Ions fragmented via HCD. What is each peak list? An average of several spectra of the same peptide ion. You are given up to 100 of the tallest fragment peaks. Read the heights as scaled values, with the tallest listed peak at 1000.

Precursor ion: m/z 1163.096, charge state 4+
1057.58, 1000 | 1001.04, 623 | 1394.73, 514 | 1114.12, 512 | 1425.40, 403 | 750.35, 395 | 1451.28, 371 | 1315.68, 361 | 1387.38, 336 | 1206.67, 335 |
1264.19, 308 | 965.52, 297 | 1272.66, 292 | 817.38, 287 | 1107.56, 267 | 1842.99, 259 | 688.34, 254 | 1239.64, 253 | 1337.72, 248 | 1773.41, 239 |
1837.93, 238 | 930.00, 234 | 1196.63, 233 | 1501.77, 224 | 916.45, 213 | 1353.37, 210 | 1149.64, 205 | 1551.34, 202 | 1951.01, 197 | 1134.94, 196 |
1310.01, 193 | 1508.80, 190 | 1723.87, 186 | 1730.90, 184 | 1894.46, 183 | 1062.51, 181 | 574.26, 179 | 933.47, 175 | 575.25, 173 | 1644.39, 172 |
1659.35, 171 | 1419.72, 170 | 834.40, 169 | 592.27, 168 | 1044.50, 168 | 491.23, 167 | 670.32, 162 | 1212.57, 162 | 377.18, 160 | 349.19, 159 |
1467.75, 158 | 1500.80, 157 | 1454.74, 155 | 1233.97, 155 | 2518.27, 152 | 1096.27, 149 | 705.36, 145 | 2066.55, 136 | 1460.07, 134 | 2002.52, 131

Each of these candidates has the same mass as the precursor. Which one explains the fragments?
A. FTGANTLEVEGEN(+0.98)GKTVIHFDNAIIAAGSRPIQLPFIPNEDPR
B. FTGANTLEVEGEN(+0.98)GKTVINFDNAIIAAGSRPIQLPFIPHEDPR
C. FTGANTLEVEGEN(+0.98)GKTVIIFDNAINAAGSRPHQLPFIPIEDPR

B, namely FTGANTLEVEGEN(+0.98)GKTVINFDNAIIAAGSRPIQLPFIPHEDPR.

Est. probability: 99%
Annotated peaks:
349.19: a4
377.18: b4
491.23: b5
574.26: b6-H2O
575.25: b6-NH3
592.27: b6
688.34: b7-NH3
705.36: b7
750.35: y6
817.38: b8-NH3
834.40: b8
916.45: b9-NH3
930.00: y16²⁺
933.47: b9
965.52: y17²⁺
1001.04: y18²⁺
1044.50: b10-H2O
1057.58: y19²⁺
1062.51: b10
1096.27: y30³⁺
1107.56: y9
1114.12: y20²⁺
1149.64: y21²⁺
1196.63: y33³⁺
1206.67: y22²⁺
1239.64: y34³⁺
1264.19: y23²⁺
1272.66: y35³⁺
1315.68: y36³⁺
1337.72: y24²⁺
1353.37: y37³⁺
1394.73: y25²⁺
1451.28: y26²⁺
1460.07: b41³⁺
1467.75: y41³⁺
1500.80: y27²⁺
1551.34: y28²⁺